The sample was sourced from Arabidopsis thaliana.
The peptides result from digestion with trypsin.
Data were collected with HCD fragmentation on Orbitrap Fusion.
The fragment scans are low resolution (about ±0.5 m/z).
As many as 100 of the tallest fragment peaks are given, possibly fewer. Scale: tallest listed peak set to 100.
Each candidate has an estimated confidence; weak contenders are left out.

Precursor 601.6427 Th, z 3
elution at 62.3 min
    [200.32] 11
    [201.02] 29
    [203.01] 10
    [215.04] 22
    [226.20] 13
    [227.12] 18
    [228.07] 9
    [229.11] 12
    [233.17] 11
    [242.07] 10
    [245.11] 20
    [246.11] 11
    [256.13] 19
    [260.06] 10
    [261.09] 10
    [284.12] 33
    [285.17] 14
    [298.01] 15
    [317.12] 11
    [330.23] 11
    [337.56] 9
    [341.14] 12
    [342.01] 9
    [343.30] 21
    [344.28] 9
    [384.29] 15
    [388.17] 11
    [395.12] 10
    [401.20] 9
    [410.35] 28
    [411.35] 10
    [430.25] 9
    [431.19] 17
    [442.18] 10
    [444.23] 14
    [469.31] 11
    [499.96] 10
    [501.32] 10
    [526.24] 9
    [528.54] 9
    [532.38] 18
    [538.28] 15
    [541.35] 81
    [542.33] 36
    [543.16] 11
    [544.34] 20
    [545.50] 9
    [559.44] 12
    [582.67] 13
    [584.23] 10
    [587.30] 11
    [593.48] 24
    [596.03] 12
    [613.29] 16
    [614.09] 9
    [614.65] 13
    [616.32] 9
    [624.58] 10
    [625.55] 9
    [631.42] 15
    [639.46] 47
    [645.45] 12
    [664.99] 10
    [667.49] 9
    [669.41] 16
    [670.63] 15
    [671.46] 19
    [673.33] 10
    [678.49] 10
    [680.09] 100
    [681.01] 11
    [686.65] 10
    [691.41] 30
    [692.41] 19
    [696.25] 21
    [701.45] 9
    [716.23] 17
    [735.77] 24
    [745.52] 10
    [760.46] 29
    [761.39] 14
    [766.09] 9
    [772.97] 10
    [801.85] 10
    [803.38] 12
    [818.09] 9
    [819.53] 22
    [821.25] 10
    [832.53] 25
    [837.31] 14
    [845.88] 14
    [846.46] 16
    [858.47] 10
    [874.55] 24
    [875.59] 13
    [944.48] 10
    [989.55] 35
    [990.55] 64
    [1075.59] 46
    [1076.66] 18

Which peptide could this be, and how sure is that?
ISDEPWGWYKPPSKL
Match confidence: high

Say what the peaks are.
y3-NH3: 330.23
y4: 444.23
y9++: 538.28
y5: 541.35
y10++: 631.42
y6: 669.41
y11++: 680.09
y7: 832.53
y9: 1075.59
y9 isotope: 1076.66

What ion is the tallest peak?
m/z 680.09 is identified as y11++, representing the last 11 residues (PWGWYKPPSKL), charge 2+.